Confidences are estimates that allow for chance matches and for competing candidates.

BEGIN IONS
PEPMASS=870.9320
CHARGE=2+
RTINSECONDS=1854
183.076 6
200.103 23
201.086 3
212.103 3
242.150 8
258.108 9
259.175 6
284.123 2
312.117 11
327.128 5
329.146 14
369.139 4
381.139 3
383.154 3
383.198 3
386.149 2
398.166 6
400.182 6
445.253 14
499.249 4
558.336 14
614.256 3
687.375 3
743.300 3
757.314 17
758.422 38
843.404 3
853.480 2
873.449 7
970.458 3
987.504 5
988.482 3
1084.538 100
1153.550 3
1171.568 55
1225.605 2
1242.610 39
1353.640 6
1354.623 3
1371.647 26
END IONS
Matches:
#1 AVAQEASPNDAELGAAAR [99%]
Formula: C71H117N23O28 | Calculated mass: 1739.8438 Da | Share of listed intensity explained: 86% | Residues the ladder does not order: A1-A3, A15-R18
Annotated peaks:
y5+: 445.253
y6+ +L: 558.336
y7+ +E: 687.375
y8+ +A: 758.422
y9+ +D: 873.449
y10+ +N: 987.504
y11+ +P: 1084.538
y12+ +S: 1171.568
y13+ +A: 1242.610
y14+ +E: 1371.647
b3+ +AVA: 242.150
b5+ +QE: 499.249
b14+: 1353.640
y10-NH3+: 970.458
y12-H2O+: 1153.550
y13-NH3+: 1225.605
y14-NH3+: 1354.623
internal EA-H2O: 183.076
internal AQ: 200.103
internal EA: 201.086
internal PN: 212.103
internal QE: 258.108
internal PND: 327.128
internal AQE: 329.146
internal PNDA: 398.166
internal AQEA: 400.182

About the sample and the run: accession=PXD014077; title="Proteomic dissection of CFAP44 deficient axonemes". Species sampled: Leishmania mexicana MHOM/GT/2001/U1103. Recorded for this sample: strain: MHOM/GT/2001/U1103 Cas9 T7; material: flagellar skeletons (axonemes) of promastigotes; genotype: parental (Cas9 T7); extract: detergent- and salt-insoluble flagellar skeleton fraction. Proteins were subjected to digestion with trypsin. Instrument = Q Exactive; fragmentation = HCD.